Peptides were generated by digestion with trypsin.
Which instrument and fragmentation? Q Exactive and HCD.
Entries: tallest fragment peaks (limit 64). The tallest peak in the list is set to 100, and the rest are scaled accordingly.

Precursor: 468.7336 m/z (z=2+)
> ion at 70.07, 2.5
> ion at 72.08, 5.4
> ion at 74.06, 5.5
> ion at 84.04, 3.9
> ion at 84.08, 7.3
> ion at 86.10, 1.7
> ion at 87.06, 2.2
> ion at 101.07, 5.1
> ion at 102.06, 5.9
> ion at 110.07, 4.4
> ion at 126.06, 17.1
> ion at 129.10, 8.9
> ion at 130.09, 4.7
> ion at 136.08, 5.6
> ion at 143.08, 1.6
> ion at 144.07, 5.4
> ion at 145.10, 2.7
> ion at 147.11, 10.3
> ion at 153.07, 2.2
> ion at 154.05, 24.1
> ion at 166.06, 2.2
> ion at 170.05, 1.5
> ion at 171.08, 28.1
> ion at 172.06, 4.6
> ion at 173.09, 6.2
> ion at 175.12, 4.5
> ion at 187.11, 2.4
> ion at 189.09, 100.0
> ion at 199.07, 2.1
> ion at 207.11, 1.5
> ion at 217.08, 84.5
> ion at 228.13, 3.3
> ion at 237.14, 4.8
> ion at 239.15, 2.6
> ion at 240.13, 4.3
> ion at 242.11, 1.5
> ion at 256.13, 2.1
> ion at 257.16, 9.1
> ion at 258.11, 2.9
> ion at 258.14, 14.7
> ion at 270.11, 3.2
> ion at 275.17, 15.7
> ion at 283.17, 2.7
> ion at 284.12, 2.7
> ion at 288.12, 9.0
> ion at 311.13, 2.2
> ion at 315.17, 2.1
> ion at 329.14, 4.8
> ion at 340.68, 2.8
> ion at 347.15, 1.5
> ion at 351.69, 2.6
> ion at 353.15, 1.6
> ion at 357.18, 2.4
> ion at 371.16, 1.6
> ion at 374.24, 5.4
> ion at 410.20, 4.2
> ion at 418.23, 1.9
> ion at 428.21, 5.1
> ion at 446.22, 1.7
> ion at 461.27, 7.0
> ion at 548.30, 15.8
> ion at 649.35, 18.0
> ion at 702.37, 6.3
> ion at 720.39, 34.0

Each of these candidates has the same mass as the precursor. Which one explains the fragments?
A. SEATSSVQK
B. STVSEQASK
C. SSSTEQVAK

A. b and y ion matches: 9 for A, 2 for B and 1 for C.

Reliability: very strong, 99%
Fragment annotation:
mz,ion
72.08,imm. V
74.06,imm. T
84.04,imm. E-18
84.08,imm. K-17
101.07,imm. Q
102.06,imm. E
129.10,y1-18
130.09,y1-17
145.10,internal-AT-28
147.11,y1
173.09,internal-AT
187.11,internal-SV
189.09,a2
199.07,b2-18
217.08,b2
228.13,internal-VQ
257.16,y2-18
258.14,y2-17
270.11,b3-18
275.17,y2
288.12,b3
315.17,internal-SVQ
347.15,internal-ATSS
351.69,y7-18^2+
371.16,b4-18
374.24,y3
461.27,y4
548.30,y5
649.35,y6
702.37,y7-18
720.39,y7